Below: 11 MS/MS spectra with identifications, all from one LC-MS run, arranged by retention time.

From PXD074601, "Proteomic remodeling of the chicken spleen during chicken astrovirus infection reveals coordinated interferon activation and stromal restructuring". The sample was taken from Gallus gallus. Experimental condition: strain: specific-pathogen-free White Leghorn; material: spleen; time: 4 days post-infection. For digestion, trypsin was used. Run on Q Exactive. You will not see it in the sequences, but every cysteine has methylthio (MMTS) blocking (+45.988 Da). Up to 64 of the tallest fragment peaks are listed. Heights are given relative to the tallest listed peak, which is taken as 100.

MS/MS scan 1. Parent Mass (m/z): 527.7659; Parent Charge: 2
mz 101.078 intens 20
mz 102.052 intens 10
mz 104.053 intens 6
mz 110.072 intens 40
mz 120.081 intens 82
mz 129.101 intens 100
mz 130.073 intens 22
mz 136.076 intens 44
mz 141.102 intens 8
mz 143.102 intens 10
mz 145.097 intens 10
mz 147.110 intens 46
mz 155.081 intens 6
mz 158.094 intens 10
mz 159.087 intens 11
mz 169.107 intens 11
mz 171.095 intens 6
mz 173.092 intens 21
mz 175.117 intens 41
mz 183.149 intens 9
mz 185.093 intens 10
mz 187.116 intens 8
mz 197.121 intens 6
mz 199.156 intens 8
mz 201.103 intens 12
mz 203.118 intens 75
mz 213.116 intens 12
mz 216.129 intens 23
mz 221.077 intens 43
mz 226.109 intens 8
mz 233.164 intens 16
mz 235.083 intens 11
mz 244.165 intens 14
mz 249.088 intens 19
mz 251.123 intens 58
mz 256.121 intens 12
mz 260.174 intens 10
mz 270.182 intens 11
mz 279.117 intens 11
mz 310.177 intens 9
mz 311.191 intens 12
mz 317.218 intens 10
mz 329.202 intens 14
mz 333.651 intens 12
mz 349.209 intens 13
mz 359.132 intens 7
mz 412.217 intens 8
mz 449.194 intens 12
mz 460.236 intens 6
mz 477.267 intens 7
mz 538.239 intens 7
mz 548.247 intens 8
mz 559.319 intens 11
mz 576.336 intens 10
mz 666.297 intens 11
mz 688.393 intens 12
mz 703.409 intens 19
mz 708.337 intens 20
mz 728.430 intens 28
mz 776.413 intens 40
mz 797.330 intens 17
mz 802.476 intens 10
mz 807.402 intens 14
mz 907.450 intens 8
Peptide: FMAEVQTTK, probability 0.99
Labelled peaks: y1-H2O+ (129.10), imm(F) (120.08), a2+ (251.12), y1+ (147.11), y7+ (776.41), y3+ (349.21), b2+ (279.12), y5+ (576.34), y8+ (907.45), y4+ (477.27), imm(M) (104.05), y4-NH3+ (460.24)

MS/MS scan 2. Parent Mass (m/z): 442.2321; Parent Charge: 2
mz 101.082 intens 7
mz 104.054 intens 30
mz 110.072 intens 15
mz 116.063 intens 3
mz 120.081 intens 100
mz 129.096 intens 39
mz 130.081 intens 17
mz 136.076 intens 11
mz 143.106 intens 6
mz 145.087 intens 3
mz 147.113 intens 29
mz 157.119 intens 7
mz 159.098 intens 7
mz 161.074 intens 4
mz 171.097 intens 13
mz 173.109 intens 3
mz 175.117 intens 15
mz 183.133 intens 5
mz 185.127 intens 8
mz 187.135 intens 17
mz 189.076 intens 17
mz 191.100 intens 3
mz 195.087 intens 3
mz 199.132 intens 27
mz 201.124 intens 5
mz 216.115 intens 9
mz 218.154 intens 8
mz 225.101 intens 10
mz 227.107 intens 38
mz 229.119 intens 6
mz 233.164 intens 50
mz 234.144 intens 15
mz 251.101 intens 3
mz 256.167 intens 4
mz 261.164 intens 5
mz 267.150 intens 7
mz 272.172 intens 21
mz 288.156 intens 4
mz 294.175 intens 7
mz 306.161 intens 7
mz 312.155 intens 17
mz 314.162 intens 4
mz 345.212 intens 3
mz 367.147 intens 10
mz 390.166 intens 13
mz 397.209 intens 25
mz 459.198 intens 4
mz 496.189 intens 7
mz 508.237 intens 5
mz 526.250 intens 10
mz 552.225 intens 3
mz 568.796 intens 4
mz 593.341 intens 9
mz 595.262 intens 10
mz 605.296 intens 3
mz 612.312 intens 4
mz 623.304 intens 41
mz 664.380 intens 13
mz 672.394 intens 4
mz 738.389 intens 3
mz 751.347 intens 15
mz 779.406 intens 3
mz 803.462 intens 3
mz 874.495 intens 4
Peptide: LFPEYSK, probability 0.99
Labelled peaks: imm(F) (120.08), a2+ (233.16), y5+ (623.30), y1+ (147.11), y3+ (397.21), y5++ (312.16), y2+ (234.14), int(PEY) (390.17), imm(Y) (136.08), y4+ (526.25), y4-H2O+ (508.24), y5-H2O+ (605.30)
Probably co-isolated: MGVVECAK (2+, m/z 441.70): y3+ (367.15), y4+ (496.19), y5+ (595.26), y7+ (751.35)

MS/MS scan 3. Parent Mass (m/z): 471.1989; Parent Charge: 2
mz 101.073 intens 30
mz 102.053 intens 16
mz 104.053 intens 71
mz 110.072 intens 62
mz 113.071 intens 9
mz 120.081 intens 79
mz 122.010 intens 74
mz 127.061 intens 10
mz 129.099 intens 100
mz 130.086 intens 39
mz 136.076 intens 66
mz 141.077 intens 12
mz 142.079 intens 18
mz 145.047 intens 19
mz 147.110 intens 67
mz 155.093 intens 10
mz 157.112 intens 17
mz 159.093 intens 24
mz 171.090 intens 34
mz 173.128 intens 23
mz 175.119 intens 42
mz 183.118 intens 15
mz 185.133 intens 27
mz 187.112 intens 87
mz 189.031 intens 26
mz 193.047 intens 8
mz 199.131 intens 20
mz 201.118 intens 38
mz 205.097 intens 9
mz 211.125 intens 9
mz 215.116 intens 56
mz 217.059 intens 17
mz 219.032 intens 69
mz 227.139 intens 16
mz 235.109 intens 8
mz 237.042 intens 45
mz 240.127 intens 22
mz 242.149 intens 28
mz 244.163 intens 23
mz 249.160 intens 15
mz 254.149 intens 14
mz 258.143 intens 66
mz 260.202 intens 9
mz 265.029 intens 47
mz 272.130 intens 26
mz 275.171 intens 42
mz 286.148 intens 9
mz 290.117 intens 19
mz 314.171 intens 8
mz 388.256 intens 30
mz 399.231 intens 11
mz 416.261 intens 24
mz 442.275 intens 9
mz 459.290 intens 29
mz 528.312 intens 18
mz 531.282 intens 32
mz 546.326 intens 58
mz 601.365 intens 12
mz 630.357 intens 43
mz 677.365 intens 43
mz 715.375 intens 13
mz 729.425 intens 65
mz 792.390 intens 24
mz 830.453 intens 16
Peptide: CDMSALQK, probability 0.99
Labelled peaks: a1+ (122.01), imm(M) (104.05), y1+ (147.11), y2-NH3+ (258.14), y5+ (546.33), b2+ (265.03), y6+ (677.37), y2+ (275.17), y1-NH3+ (130.09), y3+ (388.26), y4+ (459.29), y7+ (792.39), int(MSA) (290.12), y5-H2O+ (528.31)

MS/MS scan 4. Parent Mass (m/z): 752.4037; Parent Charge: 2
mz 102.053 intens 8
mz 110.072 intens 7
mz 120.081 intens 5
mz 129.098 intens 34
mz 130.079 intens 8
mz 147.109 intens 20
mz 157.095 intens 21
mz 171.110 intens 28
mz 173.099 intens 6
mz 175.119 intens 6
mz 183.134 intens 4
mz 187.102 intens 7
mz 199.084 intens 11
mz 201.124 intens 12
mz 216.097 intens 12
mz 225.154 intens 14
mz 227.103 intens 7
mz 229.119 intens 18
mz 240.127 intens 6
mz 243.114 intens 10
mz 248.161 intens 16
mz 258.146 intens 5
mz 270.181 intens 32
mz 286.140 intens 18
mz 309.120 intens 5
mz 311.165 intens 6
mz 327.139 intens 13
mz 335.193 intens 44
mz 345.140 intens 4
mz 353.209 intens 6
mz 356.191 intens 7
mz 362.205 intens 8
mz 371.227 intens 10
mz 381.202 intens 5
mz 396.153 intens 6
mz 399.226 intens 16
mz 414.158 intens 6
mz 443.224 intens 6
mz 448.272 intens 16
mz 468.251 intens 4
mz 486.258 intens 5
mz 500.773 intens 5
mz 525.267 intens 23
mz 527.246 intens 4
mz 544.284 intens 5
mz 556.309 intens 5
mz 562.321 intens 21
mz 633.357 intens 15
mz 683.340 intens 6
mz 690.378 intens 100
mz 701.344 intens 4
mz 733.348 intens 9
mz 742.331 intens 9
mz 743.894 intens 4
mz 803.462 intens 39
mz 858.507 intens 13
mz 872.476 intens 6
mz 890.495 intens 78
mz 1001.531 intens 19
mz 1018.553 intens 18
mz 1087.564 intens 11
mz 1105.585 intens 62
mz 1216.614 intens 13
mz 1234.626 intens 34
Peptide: LGVESQSIGANISTK, probability 0.99
Labelled peaks: y7+ (690.38), y9+ (890.50), y11+ (1105.59), y3+ (335.19), y8+ (803.46), y12+ (1234.63), b3+ (270.18), b2+ (171.11), int(GV) (157.10), y5+ (562.32), y10-NH3+ (1001.53), int(VE) (229.12), int(GVE) (286.14), y10+ (1018.55), y4+ (448.27), b4+ (399.23), y2+ (248.16), y6+ (633.36), y12-H2O+ (1216.61), int(SI) (201.12), int(SQ) (216.10), a4+ (371.23), int(IGAN) (356.19), y9-H2O+ (872.48), b7-H2O+ (683.34), b5+ (486.26), y10-H2O++ (500.77), int(SIG) (258.15), int(ESQ) (345.14), b7+ (701.34), precursor-NH3++ (743.89)

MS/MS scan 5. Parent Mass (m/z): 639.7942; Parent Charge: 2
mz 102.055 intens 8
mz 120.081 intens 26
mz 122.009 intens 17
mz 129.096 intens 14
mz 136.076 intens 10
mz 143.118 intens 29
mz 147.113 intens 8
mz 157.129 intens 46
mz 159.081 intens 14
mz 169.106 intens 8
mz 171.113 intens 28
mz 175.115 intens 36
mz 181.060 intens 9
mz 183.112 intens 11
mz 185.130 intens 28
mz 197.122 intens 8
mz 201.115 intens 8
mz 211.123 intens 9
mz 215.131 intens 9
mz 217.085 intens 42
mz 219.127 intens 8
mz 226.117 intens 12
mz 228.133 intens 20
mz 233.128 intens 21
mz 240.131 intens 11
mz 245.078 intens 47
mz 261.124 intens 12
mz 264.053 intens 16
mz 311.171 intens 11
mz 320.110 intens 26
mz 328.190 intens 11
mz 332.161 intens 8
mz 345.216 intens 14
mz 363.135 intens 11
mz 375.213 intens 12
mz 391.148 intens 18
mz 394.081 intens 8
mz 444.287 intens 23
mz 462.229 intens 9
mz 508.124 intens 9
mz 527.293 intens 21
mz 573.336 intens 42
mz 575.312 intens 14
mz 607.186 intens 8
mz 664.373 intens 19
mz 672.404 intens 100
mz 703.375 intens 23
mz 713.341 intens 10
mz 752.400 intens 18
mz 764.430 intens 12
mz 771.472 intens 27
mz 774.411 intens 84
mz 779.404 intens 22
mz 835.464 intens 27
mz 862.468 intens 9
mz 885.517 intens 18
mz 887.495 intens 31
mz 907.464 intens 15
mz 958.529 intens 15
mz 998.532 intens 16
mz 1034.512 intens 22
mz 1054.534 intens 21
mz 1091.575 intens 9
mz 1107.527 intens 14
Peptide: DECNVVEVIGR, probability 0.99
Labelled peaks: y6+ (672.40), b2+ (245.08), y5+ (573.34), a2+ (217.09), y7+ (771.47), y9+ (1034.51), y8+ (885.52), y6-NH3++ (328.19), b5+ (607.19), imm(E) (102.06)
Probably co-isolated: GLCAIAQAESLR (2+, m/z 639.32): b2+ (171.11), b3+ (320.11), b4+ (391.15), y5+ (575.31), y6+ (703.38), y7+ (774.41), y8+ (887.50), y9+ (958.53), y10+ (1107.53)

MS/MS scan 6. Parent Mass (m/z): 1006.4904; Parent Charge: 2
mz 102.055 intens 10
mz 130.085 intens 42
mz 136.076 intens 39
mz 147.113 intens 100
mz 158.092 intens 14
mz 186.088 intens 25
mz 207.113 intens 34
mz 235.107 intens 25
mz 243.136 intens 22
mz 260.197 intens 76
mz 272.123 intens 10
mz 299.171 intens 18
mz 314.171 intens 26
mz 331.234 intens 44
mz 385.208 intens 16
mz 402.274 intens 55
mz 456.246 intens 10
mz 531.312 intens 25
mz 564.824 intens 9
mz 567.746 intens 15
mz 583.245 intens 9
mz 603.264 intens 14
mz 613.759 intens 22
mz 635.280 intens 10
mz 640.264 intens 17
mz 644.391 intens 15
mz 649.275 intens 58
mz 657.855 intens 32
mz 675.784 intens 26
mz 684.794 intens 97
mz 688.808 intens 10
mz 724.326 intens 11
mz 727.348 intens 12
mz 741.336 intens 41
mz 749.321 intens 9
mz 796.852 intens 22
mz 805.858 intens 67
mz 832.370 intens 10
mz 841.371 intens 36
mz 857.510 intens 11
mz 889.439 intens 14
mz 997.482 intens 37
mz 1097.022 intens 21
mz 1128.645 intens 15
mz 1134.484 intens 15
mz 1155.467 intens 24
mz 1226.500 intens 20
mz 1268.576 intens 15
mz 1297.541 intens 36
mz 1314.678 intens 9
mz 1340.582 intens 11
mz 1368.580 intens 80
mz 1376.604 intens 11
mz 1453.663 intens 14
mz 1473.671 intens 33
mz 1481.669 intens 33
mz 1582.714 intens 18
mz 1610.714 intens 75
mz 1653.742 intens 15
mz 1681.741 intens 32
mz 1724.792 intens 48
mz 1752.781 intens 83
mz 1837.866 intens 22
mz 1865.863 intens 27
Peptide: AYSNFDADRDAAALEAAIK, probability 0.99
Labelled peaks: y1+ (147.11), b13++ (684.79), b17+ (1752.78), b13+ (1368.58), y2+ (260.20), b15+ (1610.71), b15++ (805.86), b12++ (649.28), y4+ (402.27), a17+ (1724.79), y3+ (331.23), y1-NH3+ (130.09), b14++ (741.34), imm(Y) (136.08), precursor-H2O++ (997.48), b12+ (1297.54), b16++ (841.37), a2+ (207.11), b14+ (1481.67), b16+ (1681.74), y13++ (657.86), b18+ (1865.86), int(ALE) (314.17), b13-H2O++ (675.78), b2+ (235.11), y5+ (531.31), b10+ (1155.47), b11++ (613.76), a18+ (1837.87), b15-H2O++ (796.85), b11+ (1226.50), a15+ (1582.71), b12-H2O++ (640.26), int(AALE) (385.21), y11+ (1128.65), y6+ (644.39), a16+ (1653.74), a14+ (1453.66), y17++ (889.44), a13+ (1340.58), y9+ (857.51), b16-H2O++ (832.37), int(EAA) (272.12), imm(E) (102.06), y11++ (564.82), b5+ (583.25)

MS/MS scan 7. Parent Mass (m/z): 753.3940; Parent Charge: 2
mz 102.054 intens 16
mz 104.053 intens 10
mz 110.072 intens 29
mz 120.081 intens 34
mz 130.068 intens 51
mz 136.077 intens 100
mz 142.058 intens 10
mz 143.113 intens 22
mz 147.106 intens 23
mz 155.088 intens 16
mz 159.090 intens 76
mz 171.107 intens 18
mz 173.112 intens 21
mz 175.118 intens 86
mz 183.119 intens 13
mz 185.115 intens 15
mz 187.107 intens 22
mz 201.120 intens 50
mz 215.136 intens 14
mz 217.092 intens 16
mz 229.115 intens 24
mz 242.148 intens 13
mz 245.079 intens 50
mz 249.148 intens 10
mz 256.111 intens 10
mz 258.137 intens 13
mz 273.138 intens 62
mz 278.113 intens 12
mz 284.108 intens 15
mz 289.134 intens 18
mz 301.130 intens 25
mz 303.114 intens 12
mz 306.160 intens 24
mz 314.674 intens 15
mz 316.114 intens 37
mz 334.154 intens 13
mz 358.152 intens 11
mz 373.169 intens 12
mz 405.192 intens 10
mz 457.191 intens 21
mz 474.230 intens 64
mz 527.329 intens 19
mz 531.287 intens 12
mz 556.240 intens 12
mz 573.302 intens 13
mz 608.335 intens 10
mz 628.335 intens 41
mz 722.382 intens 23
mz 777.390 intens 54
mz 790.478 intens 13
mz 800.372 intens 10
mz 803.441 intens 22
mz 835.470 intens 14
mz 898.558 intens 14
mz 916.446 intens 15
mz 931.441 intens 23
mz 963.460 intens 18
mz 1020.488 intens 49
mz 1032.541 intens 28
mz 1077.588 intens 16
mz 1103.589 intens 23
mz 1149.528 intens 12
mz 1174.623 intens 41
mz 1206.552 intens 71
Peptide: DEALELINGYIQK, probability 0.99
Labelled peaks: imm(Y) (136.08), b2+ (245.08), b3+ (316.11), y6+ (722.38), y9+ (1077.59), imm(E) (102.05), y7+ (835.47), y5+ (608.34)
Probably co-isolated: NWGEGWGFVPSDR (2+, m/z 753.84): y1+ (175.12), b2+ (301.13), b3+ (358.15), y4+ (474.23), y5+ (573.30), y7+ (777.39), y9+ (1020.49), y10+ (1149.53), y11+ (1206.55)

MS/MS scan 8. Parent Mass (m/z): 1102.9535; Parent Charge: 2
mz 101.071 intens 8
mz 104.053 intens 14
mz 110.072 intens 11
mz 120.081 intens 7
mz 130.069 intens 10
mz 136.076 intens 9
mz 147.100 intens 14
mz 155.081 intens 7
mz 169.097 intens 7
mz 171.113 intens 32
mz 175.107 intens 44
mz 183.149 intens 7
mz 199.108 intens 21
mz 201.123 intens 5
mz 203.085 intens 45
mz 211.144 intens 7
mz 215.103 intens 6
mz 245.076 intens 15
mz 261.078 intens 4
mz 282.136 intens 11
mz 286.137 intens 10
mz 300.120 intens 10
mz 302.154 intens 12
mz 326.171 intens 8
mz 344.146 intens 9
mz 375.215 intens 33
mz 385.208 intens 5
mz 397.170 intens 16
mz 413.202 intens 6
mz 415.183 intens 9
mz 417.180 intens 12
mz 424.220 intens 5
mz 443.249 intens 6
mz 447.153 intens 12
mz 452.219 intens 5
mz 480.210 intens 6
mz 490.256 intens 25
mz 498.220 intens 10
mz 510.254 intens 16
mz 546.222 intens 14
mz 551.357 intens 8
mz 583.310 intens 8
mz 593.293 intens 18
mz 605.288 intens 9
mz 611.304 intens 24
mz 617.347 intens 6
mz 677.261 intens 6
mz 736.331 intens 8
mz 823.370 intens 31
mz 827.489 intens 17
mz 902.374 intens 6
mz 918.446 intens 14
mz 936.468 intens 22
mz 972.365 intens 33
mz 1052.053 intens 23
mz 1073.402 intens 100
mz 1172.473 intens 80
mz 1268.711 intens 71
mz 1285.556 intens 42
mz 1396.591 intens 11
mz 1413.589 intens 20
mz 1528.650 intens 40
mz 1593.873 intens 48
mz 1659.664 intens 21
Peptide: MAVDEMDQLVTCSMDDTVR, probability 0.99
Labelled peaks: y9+ (1073.40), y10+ (1172.47), b2+ (203.09), y11+ (1285.56), y13+ (1528.65), y8+ (972.37), int(AV) (171.11), y7+ (823.37), y4+ (490.26), y14+ (1659.66), int(DE) (245.08), imm(M) (104.05), b5+ (546.22), b4+ (417.18), b3+ (302.15), y12-NH3+ (1396.59), int(AVD) (286.14), y5+ (605.29), int(AVDE) (415.18), int(VDE) (344.15), imm(Q) (101.07), y6+ (736.33), b6+ (677.26), int(VD) (215.10), int(VT) (201.12)

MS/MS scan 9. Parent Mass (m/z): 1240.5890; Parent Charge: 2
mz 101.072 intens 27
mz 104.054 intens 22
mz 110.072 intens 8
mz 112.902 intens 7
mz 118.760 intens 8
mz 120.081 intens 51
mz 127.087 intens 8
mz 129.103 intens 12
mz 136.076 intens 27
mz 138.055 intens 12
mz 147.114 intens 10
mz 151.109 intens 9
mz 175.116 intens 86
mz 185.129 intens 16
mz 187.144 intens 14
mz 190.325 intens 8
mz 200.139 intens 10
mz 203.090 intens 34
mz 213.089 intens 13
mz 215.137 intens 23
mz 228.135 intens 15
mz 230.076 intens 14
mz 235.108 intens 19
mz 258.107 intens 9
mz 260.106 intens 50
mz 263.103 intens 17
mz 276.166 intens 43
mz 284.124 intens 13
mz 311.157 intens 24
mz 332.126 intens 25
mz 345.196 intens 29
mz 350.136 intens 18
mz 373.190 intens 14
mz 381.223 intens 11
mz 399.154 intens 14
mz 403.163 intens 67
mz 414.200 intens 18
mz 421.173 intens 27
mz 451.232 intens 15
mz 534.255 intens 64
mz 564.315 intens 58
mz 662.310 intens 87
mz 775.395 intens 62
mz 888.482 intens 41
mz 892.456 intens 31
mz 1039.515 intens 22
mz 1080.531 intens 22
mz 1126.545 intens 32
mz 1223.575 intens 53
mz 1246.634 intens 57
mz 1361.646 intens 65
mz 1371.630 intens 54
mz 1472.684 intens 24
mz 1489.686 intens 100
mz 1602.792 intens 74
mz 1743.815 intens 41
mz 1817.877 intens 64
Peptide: DFSALESQLQDTQELLQEETR, probability 0.99
Labelled peaks: y12+ (1489.69), y5+ (662.31), y1+ (175.12), y13+ (1602.79), b4-H2O+ (403.16), y11+ (1361.65), y15+ (1817.88), b5+ (534.26), y6+ (775.40), y10+ (1246.63), imm(F) (120.08), y2+ (276.17), y7+ (888.48), imm(Q) (101.07), b4+ (421.17), b3-H2O+ (332.13), y12-NH3+ (1472.68), a2+ (235.11), b3+ (350.14), b2+ (263.10), int(AL) (185.13), int(QE) (258.11)

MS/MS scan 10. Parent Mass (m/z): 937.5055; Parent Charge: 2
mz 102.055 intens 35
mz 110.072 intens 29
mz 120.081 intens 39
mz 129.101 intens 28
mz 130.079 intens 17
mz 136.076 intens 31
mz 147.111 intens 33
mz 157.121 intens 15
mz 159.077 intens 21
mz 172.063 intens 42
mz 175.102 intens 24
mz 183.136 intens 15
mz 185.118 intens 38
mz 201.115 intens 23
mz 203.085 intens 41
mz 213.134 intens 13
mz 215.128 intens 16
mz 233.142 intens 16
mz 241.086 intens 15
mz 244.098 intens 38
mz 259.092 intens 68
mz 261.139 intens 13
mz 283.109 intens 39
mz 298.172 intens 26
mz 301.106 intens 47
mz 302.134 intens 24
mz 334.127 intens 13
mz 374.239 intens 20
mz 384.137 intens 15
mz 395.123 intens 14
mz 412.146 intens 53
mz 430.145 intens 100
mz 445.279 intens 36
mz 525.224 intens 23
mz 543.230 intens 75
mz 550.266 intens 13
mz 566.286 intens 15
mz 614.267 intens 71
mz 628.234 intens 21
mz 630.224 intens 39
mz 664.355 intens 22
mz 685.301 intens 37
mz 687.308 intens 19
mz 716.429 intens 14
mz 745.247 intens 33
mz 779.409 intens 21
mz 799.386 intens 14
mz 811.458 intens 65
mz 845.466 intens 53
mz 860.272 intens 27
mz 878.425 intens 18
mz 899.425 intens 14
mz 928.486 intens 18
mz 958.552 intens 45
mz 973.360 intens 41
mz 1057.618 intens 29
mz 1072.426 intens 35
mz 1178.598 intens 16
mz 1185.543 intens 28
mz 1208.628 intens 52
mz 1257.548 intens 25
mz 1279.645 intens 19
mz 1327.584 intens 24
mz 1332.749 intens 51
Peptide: QGNEIFQVIESAIAVQK, probability 0.99
Labelled peaks: y8+ (845.47), b4-NH3+ (412.15), y12+ (1332.75), y9+ (958.55), imm(F) (120.08), y4+ (445.28), imm(E) (102.06), y1+ (147.11), y10+ (1057.62), y1-H2O+ (129.10), b5-NH3+ (525.22), y3+ (374.24), precursor-H2O++ (928.49), y7+ (716.43), b8-NH3+ (899.43)

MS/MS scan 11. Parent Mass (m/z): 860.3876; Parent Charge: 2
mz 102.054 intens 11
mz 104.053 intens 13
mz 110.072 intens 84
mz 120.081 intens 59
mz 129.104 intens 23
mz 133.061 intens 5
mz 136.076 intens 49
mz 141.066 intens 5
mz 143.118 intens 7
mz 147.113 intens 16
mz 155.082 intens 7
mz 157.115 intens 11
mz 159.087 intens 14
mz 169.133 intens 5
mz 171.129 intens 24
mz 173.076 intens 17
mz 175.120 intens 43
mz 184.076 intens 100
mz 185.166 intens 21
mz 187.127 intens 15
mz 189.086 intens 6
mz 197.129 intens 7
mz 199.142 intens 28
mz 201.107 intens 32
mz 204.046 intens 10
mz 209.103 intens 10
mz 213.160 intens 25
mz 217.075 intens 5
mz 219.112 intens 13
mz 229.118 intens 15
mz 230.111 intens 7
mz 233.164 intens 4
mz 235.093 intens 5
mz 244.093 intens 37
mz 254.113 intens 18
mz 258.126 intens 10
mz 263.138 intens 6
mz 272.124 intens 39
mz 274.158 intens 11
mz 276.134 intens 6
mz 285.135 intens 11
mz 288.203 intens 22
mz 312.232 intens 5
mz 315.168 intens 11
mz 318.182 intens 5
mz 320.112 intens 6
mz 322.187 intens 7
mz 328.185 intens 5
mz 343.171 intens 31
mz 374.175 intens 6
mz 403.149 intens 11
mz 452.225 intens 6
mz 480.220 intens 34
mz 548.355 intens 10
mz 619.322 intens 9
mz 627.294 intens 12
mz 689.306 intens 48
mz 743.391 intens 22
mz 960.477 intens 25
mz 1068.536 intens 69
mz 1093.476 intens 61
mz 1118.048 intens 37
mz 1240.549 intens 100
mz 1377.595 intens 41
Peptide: (ac)-ASAAHFSEEEMAELR, probability 0.99
Labelled peaks: y10+ (1240.55), imm(H) (110.07), y9+ (1093.48), imm(F) (120.08), y11++ (689.31), y1+ (175.12), y11+ (1377.60), b3+ (272.12), b5+ (480.22), y2+ (288.20), b3-H2O+ (254.11), imm(M) (104.05), b6+ (627.29), imm(E) (102.05), int(HF) (285.14), int(AH) (209.10), y5+ (619.32), int(SAA) (230.11), a5+ (452.23)